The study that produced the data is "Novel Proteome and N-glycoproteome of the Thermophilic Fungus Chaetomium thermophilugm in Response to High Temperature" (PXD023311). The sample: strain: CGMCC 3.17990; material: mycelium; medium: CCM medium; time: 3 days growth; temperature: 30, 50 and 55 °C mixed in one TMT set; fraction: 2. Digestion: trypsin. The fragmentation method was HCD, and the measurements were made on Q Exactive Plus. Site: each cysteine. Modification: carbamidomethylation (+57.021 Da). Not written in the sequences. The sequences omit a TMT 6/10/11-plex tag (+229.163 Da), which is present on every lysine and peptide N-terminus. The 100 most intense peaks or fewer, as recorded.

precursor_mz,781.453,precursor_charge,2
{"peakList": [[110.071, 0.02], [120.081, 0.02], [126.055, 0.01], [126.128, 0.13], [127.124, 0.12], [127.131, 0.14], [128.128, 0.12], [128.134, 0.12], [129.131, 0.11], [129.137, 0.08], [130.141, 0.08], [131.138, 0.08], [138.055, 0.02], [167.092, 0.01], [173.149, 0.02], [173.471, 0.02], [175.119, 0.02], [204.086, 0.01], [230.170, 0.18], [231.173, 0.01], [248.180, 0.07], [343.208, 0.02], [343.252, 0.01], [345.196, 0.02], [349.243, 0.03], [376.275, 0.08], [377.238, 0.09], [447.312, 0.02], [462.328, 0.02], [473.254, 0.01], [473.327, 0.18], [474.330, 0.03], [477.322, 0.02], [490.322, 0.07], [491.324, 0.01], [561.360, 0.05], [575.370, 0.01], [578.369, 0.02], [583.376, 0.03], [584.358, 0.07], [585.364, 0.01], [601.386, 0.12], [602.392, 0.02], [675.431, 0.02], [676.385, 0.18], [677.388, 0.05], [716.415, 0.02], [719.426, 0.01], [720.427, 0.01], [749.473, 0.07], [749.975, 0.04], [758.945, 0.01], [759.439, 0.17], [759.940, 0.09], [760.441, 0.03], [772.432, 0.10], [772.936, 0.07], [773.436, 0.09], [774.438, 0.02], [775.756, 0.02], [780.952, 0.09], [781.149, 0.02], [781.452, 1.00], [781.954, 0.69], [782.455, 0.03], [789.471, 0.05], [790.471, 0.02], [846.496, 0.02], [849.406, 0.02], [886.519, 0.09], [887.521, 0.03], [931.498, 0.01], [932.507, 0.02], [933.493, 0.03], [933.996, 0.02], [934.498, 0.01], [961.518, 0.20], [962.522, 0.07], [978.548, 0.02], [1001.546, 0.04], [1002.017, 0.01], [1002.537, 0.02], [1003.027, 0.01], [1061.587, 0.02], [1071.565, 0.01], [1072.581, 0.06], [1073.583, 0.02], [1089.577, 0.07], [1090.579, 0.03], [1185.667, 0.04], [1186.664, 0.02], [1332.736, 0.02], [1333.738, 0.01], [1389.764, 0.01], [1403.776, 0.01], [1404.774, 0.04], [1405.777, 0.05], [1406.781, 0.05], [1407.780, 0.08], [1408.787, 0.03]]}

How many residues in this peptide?
It contains 10 residues.

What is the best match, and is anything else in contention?
FLADLGDQPK [0.99]

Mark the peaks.
120.081 is Imm-F, 126.128 is tag reporter, 127.124 is tag reporter, 127.131 is tag reporter, 128.128 is tag reporter, 128.134 is tag reporter, 129.131 is tag reporter, 129.137 is tag reporter, 130.141 is tag reporter, 131.138 is tag reporter, 230.170 is cleaved tag, 231.173 is cleaved tag iso1, 349.243 is a1+, 376.275 is y1+, 377.238 is b1+, 462.328 is a2+, 473.327 is y2+, 474.330 is y2+ iso1, 490.322 is b2+, 491.324 is b2+ iso1, 561.360 is b3+, 583.376 is y3-H2O+, 584.358 is y3-NH3+, 585.364 is y3-NH3+ iso1, 601.386 is y3+, 602.392 is y3+ iso1, 676.385 is b4+, 677.388 is b4+ iso1, 716.415 is y4+, 781.452 is precursor++, 781.954 is precursor++ iso1, 782.455 is precursor++ iso2, 789.471 is b5+, 790.471 is b5+ iso1, 846.496 is b6+, 886.519 is y6+, 887.521 is y6+ iso1, 961.518 is b7+, 962.522 is b7+ iso1, 1001.546 is y7+, 1061.587 is a8+, 1071.565 is b8-H2O+, 1072.581 is y8+, 1073.583 is y8+ iso1, 1089.577 is b8+, 1090.579 is b8+ iso1, 1185.667 is y9+, 1186.664 is y9+ iso1

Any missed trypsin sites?
None were missed.

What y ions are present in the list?
y1, y2, y3, y4, y6, y7, y8 and y9.